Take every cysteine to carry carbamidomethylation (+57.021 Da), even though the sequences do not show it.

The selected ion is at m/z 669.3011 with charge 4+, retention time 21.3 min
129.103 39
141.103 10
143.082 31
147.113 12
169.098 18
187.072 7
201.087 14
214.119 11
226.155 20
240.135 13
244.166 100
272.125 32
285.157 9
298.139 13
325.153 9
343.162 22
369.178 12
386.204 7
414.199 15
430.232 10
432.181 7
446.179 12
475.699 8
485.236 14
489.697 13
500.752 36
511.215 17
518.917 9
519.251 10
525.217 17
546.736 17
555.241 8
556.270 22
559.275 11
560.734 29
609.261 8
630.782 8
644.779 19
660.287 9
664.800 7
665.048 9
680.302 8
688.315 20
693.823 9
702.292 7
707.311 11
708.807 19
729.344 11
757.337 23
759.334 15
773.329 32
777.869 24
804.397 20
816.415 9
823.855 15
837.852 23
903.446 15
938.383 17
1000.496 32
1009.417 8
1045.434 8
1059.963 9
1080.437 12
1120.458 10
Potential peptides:
1) AAEAAAAPAESAAPAAGEEPSKEEGEPK + a potassium ion in place of a proton (+37.956 Da) (site open), probability 90%
Source protein: Brain acid soluble protein 1 (BASP1, P80723); Position in protein: 122-149; Protein's organism: Homo sapiens
Peaks accounted for:
244.166	y2
129.103	y1-H2O
500.752	y9^2
272.125	b3
1000.496	y9
143.082	b2
777.869	y15^2
343.162	b4
556.270	b7
688.315	y6
226.155	y2-H2O
169.098	int AP
414.199	b5
903.446	y8
201.087	int AE
485.236	b6
240.135	int AAP
147.113	y1
214.119	int AAA
729.344	y14^2
559.275	y5
430.232	y4
519.251	y15^3 iso1
141.103	int AP-CO
518.917	y15^3
285.157	int AAAA
693.823	y13^2
1059.963	y21^2
665.048	parent-NH3^4
816.415	y7
325.153	b4-H2O
555.241	int PAAGEE
664.800	parent-H2O^4
386.204	a5
187.072	int GE

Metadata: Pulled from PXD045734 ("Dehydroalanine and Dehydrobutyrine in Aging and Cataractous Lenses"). The sample derives from Homo sapiens. The sample: material: lens fiber cells; extract: urea-insoluble fraction. Digestion: trypsin. Acquisition: HCD on Q Exactive.